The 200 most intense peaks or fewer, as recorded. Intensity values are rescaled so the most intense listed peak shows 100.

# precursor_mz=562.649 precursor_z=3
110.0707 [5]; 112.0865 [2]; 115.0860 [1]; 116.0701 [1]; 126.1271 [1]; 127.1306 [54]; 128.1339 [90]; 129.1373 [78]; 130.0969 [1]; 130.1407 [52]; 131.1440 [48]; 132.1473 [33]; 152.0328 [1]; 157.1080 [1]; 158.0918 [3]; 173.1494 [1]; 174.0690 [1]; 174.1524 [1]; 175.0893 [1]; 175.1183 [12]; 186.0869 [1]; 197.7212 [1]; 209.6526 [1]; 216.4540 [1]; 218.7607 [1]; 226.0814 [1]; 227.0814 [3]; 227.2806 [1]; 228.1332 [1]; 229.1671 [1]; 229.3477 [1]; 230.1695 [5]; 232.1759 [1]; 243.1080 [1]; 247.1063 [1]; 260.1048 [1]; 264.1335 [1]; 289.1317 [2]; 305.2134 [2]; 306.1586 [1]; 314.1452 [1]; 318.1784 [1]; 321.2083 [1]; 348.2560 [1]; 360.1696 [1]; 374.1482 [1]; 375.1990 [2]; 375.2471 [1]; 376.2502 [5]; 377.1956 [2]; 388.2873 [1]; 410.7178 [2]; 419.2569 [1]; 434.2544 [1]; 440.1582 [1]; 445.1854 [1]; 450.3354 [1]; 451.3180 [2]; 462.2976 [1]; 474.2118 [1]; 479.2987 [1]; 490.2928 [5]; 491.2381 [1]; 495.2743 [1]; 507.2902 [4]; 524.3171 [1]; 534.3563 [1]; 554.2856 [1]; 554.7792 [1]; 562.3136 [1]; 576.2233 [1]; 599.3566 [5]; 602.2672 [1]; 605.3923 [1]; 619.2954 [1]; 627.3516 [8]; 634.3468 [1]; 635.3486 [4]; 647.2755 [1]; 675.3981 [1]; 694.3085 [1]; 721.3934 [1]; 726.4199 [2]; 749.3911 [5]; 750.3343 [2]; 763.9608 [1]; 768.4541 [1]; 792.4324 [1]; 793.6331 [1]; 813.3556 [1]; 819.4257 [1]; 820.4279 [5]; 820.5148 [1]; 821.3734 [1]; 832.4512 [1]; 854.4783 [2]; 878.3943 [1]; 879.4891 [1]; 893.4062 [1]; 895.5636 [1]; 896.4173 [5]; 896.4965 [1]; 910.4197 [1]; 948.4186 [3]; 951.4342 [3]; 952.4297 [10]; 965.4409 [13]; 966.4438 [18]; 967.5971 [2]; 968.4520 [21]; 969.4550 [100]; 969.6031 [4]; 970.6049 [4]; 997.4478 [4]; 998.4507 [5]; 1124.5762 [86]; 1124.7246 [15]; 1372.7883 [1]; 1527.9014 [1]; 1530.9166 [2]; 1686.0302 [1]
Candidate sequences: {"(+304.21)-NAHVQYAM(+15.99)K(+304.21)": "very likely"}
Calculated monoisotopic mass: 1684.9216 Da; Matched intensity: 50%
What each peak is:
110.0707 H immonium
126.1271 reporter ion
127.1306 reporter ion
128.1339 reporter ion
129.1373 reporter ion
130.1407 reporter ion
131.1440 reporter ion
132.1473 reporter ion
305.2134 intact tag
419.2569 b1
451.3180 y1
462.2976 a2
490.2928 b2
534.3563 y2-CH4SO
599.3566 a3
605.3923 y3-CH4SO
627.3516 b3
634.3468 y8(2+)
726.4199 b4
768.4541 y4-CH4SO
832.4512 y4
854.4783 b5

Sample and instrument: The peptides result from digestion with trypsin. The mass spectrometer used for acquisition was Orbitrap Exploris 480. The software merged each recognised isotope cluster into one peak at charge 1.